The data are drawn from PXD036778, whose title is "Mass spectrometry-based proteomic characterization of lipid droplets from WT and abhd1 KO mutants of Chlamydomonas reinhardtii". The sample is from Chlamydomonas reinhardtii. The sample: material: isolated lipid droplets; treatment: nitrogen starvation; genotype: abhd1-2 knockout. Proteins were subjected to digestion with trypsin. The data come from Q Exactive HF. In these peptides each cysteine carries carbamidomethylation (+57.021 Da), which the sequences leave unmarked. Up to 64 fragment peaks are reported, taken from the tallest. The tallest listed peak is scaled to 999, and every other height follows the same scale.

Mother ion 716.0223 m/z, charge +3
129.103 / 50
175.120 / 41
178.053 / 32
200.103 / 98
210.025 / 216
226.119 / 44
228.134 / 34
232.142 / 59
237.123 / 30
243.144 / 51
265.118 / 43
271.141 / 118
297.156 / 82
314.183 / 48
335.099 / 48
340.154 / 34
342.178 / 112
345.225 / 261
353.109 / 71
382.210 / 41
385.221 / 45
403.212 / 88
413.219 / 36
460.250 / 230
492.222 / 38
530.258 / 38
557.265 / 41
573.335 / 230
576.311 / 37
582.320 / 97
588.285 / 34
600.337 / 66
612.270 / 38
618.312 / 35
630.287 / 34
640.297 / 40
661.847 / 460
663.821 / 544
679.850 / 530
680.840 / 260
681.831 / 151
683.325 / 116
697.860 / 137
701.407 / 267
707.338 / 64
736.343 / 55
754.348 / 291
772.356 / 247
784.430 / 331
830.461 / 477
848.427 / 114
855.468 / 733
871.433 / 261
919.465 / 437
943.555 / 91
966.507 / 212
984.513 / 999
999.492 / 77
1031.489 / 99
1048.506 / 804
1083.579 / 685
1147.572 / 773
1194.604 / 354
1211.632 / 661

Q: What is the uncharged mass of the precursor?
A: 2145.045 Da [(m/z − 1.00728) × 3].

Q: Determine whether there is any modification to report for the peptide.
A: Yes, it bears oxidation on M17.

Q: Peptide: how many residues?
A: 23 residues.

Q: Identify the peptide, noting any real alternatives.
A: AAGAAAGSGSAVQVEAM[+15.9949]QLDLGR (99%)

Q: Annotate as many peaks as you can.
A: 175.120 [y1+]; 232.142 [y2+]; 345.225 [y3+]; 460.250 [y4+]; 573.335 [y5+]; 701.407 [y6+]; 848.427 [y7+]; 919.465 [y8+]; 1048.506 [y9+]; 1147.572 [y10+]; 200.103 [b3+]; 271.141 [b4+]; 342.178 [b5+]; 413.219 [b6+]; 557.265 [b8+]; 772.356 [b11+]; 871.433 [b12+]; 999.492 [b13+]; 784.430 [y7-CH4SO+]; 855.468 [y8-CH4SO+]; 984.513 [y9-CH4SO+]; 1031.489 [y9-NH3+]; 1083.579 [y10-CH4SO+]; 1211.632 [y11-CH4SO+]; 754.348 [b11-H2O+]; 243.144 [a4+]; 314.183 [a5+]; 385.221 [a6+]

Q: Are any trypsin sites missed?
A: No site was missed.